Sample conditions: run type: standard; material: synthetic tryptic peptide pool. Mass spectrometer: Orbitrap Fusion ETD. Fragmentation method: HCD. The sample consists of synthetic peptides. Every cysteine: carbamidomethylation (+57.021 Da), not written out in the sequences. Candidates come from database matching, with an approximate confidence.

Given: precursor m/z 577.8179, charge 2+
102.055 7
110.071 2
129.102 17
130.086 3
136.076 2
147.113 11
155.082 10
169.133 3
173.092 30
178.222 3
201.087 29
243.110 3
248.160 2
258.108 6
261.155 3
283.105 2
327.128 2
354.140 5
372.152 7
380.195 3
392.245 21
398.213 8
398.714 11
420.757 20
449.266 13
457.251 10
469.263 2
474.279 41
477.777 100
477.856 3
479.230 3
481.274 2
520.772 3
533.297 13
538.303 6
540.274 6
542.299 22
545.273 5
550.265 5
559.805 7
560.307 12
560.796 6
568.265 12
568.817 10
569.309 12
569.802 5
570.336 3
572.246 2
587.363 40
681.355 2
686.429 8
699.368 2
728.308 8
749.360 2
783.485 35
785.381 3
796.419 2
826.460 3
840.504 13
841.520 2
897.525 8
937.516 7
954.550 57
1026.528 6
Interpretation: AEGGGPVLGRNK [99%]
Mods: none
Formula: C48H83N17O16
Monoisotopic mass: 1153.6204 Da
Precursor error: +0.8 ppm
Bond coverage: 10 of 11
Measured neutral mass: 1153.621 Da
Ions assigned:
102.055 7 imm E
110.071 2 unassigned
129.102 17 y1-H2O
130.086 3 y1-NH3
136.076 2 unassigned
147.113 11 y1
155.082 10 int. GP
169.133 3 unassigned
173.092 30 a2
178.222 3 unassigned
201.087 29 b2
243.110 3 unassigned
248.160 2 unassigned
258.108 6 b3
261.155 3 y2
283.105 2 unassigned
327.128 2 unassigned
354.140 5 b5-H2O
372.152 7 b5
380.195 3 unassigned
392.245 21 y7++
398.213 8 unassigned
398.714 11 unassigned
420.757 20 y8++
449.266 13 y9++
457.251 10 y4-NH3
469.263 2 y10-NH3++
474.279 41 y4
477.777 100 y10++
477.856 3 unassigned
479.230 3 unassigned
481.274 2 unassigned
520.772 3 unassigned
533.297 13 y11-H2O++
538.303 6 unassigned
540.274 6 unassigned
542.299 22 y11++
545.273 5 unassigned
550.265 5 b7-H2O
559.805 7 unassigned
560.307 12 unassigned
560.796 6 unassigned
568.265 12 unassigned
568.817 10 parent-H2O++
569.309 12 parent-NH3++
569.802 5 parent-NH3++ M+1
570.336 3 y5-NH3
572.246 2 unassigned
587.363 40 y5
681.355 2 b8
686.429 8 y6
699.368 2 unassigned
728.308 8 unassigned
749.360 2 unassigned
783.485 35 y7
785.381 3 unassigned
796.419 2 unassigned
826.460 3 unassigned
840.504 13 y8
841.520 2 y8 M+1
897.525 8 y9
937.516 7 y10-NH3
954.550 57 y10
1026.528 6 unassigned